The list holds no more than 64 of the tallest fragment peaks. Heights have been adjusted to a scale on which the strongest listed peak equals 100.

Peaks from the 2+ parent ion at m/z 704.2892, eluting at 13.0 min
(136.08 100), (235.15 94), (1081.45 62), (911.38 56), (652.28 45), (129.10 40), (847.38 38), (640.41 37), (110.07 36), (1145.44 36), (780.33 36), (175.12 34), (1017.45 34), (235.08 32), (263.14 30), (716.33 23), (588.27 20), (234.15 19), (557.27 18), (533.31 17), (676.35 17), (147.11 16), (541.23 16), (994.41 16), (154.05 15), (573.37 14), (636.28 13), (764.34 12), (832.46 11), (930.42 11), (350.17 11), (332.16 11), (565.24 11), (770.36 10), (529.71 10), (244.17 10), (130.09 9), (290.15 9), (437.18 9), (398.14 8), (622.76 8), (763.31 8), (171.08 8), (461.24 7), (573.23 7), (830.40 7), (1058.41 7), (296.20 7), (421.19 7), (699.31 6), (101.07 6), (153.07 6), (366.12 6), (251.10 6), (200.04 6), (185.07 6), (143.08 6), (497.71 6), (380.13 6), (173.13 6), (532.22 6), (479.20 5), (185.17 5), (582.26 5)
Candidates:
1. VYSM(ox)MQSQM(ox)DR (secure, 98%)
PTMs: oxidation on M4 and oxidation on M9
Calculated mass: 1406.5629 Da
Order taken from the database: V1-Y2
What each peak is:
- Imm-Q, 101.07
- Imm-Y, 136.08
- y1, 175.12
- internal SM(ox), 235.08
- a2, 235.15
- internal YS, 251.10
- b2, 263.14
- y2, 290.15
- b3-H2O, 332.16
- b3, 350.17
- internal SM(ox)M, 366.12
- internal YSM(ox)-H2O, 380.13
- internal YSM(ox), 398.14
- y3, 437.18
- b4-H2O, 479.20
- y8-CH4SO(2+), 497.71
- y8(2+), 529.71
- y9-CH4SO(2+), 541.23
- y4, 565.24
- y9(2+), 573.23
- y5-CH4SO, 588.27
- y5, 652.28
- y6-CH4SO, 716.33
- y6-NH3, 763.31
- y6, 780.33
- y7-CH4SO, 847.38
- y7, 911.38
- y8-CH4SO, 994.41
- y8, 1058.41
- y9-CH4SO, 1081.45
- y9, 1145.44

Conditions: The sample originates from Mus musculus. Digestion protease: trypsin. Frag. method: HCD.